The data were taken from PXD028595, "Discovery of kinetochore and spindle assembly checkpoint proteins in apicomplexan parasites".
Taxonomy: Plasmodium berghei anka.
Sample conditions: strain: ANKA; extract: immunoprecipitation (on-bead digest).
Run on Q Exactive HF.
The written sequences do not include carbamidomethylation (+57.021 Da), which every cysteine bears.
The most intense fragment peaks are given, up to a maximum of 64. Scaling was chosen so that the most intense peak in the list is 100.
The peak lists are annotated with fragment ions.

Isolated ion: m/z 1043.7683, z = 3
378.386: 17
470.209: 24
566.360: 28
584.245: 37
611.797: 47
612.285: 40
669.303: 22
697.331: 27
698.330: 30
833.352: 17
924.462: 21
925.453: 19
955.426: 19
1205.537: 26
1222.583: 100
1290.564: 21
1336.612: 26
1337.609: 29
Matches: none found